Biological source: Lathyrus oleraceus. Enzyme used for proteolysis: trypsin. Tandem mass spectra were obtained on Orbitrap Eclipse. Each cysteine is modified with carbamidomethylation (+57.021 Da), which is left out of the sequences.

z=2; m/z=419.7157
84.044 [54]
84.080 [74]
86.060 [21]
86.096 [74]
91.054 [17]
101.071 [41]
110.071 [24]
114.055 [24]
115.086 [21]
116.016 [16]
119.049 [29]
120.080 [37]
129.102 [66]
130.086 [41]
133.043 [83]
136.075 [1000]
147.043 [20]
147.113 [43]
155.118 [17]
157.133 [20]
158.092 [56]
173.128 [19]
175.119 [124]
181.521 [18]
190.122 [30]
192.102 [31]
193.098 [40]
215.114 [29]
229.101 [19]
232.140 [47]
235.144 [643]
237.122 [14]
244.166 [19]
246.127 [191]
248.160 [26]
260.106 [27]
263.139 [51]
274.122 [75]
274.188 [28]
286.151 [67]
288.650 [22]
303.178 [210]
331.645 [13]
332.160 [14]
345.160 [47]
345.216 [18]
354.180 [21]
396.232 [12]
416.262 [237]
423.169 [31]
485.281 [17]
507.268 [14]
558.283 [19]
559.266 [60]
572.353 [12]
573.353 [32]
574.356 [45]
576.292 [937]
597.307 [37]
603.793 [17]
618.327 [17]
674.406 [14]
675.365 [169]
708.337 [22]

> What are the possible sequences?
YVCIAGR
Reliability: confident, 99%

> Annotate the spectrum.
175.119,y1
232.140,y2
303.178,y3
416.262,y4
576.292,y5
288.650,y5^2+
675.365,y6
263.139,b2
423.169,b3
158.092,y1-17
215.114,y2-17
286.151,y3-17
559.266,y5-17
235.144,a2
246.127,int(CI-28)
260.106,int(VC)
274.122,int(CI)
345.160,int(CIA)
86.096,immonium L/I
133.043,immonium C(cam)
136.075,immonium Y

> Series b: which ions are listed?
b2 and b3.

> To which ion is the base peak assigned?
At m/z 136.075 the ion is immonium Y, which denotes the immonium ion of tyrosine.

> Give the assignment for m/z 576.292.
For m/z 576.292, the assignment is y5: the last 5 residues (CIAGR), charge 1+.

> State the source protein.
GPI inositol-deacylase (KIW84_050019, A0A9D4WHG6, Pisum sativum), residues 191 to 197.